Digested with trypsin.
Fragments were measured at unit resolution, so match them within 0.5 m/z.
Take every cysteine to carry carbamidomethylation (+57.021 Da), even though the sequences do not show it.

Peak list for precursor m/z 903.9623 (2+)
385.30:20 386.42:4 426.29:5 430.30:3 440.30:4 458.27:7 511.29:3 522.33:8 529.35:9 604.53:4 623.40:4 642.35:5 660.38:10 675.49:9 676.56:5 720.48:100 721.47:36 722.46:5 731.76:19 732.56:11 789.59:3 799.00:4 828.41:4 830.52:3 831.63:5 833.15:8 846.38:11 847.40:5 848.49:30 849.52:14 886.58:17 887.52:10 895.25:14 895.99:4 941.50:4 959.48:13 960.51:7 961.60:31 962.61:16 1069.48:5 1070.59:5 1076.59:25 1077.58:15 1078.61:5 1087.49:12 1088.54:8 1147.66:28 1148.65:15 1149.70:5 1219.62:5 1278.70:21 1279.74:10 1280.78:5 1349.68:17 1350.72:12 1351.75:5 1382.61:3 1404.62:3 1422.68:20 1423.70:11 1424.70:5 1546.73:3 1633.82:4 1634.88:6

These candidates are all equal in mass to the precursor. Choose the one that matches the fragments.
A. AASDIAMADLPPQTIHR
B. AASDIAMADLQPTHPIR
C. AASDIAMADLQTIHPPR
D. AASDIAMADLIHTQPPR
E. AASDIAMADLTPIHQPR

B - AASDIAMADLQPTHPIR.

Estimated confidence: 0.99
Fragment matches:
720.48  y6
721.47  y6 iso1
961.60  y8
848.49  y7
1147.66  y10
1076.59  y9
1278.70  y11
1422.68  b14
385.30  y3
1349.68  y12
962.61  y8 iso1
1148.65  y10 iso1
1077.58  y9 iso1
849.52  y7 iso1
895.25  precursor-18(2+)
959.48  b10
1350.72  y12 iso1
1087.49  b11
1423.70  b14 iso1
846.38  b9
1279.74  y11 iso1
660.38  b7
675.49  y12(2+)
529.35  b6
833.15  y15(2+)
522.33  y4
1088.54  b11 iso1
960.51  b10 iso1
458.27  b5
847.40  b9 iso1
1069.48  b11-18
642.35  b7-18
386.42  y3 iso1
440.30  b5-18
941.50  b10-18
828.41  b9-18
623.40  y5
430.30  a5
511.29  b6-18
789.59  y14(2+)
830.52  y7-18
1404.62  b14-18